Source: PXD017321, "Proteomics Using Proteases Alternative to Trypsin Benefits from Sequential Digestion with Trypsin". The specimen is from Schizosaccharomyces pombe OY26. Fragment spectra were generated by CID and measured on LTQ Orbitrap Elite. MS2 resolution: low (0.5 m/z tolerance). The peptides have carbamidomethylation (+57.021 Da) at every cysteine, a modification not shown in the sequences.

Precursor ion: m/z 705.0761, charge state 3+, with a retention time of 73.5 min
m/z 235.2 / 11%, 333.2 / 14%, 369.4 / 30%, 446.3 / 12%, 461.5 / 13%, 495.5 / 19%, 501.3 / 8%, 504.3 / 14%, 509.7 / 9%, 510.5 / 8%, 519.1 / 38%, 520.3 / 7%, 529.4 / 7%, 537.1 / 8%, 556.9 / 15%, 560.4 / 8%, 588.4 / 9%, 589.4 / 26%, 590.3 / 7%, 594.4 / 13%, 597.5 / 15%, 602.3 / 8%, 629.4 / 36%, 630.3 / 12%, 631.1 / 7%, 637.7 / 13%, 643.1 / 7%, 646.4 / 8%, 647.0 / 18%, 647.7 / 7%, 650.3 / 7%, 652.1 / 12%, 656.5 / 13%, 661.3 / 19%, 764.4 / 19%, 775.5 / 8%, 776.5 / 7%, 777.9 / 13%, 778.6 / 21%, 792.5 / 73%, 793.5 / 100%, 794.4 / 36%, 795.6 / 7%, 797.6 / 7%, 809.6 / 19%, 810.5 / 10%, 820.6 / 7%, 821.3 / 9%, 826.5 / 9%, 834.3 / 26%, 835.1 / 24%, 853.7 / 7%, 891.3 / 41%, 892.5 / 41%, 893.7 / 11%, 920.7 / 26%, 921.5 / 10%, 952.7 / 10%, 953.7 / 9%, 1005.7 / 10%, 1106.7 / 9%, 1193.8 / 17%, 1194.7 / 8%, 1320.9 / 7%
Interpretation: RVLPYYKSTIVPHILKGE (confidence 99%)
Theoretical neutral mass: 2112.2095 Da
Precursor error: -1.5 ppm
Bonds covered: 10 of 17
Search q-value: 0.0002
Source protein: Phosphoglycerate mutase (gpm1, P36623)
Location: 139-156
Organism: Schizosaccharomyces pombe
Neutral mass: 2112.206 Da
Order not shown by the fragments: R1-L3, P4-Y5, I10-V11, P12-H13, K16-E18
Peak annotations: y7 (793.5); b6 (792.5); b15(2+) (891.3); b13(3+) (519.1); y7+i (794.4); b5 (629.4); b3 (369.4); b7 or y16-H2O(2+) (920.7); a6 (764.4); b11(2+) or y12(2+) (661.3); y11 (1193.8); y11(2+) (597.5); b14(3+) (556.9); y3 (333.2); b8(2+) (504.3); b13(2+) (777.9); b15(3+) (594.4); b5+i (630.3); y4 (446.3); b11-H2O(2+) (652.1); y9 (1005.7); y10 (1106.7); y11+i (1194.7); y7-H2O or b6-NH3 (775.5); b10-H2O(2+) (602.3); b11 (1320.9)